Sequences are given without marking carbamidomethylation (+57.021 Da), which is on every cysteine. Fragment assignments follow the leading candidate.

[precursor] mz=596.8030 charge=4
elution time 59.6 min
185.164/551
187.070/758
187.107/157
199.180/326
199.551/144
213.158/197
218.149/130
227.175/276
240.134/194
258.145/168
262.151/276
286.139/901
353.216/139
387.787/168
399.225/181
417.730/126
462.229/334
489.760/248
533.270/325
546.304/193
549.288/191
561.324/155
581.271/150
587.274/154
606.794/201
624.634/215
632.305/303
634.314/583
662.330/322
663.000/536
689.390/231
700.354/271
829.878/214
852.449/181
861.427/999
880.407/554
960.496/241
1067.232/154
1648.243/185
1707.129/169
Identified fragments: 185.164 (VI-28 internal), 187.070 (b2), 199.180 (IL-28 internal), 213.158 (VI internal), 218.149 (y2), 227.175 (IL internal), 258.145 (a3), 286.139 (b3), 399.225 (b4), 549.288 (y10^2), 587.274 (y16^3), 606.794 (y11^2), 689.390 (y6), 700.354 (y19^3), 829.878 (y15^2), 861.427 (y8), 880.407 (y16^2), 960.496 (y9)
Putative peptide: ADVILLTHGHN[+0.9840]DHVGDTEQIAK 90%
Modifications: deamidation on N11 | Precursor mass error: +2.6 ppm | Explained intensity: 55% | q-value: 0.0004 | Protein: UPF0173 metal-dependent hydrolase YtkL (ytkL, Q795U4) | Precursor neutral mass: 2383.183 Da | Residues the ladder does not order: A1-D2, H8-N11, G15-D16, T17-I20, A21-K22

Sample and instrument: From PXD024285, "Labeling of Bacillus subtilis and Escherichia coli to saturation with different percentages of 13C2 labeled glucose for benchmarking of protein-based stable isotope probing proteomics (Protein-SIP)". The study covers Escherichia coli and Bacillus subtilis subsp. subtilis 6051-HGW. The sample: strain: ATCC 6051; material: cells; medium: Bacillus minimal medium with glucose; treatment: glucose-2-13C labeling; dose: 0% 13C2 glucose (natural abundance). Enzyme used for proteolysis: trypsin. The spectra come from Q Exactive Plus, and fragmentation was by HCD.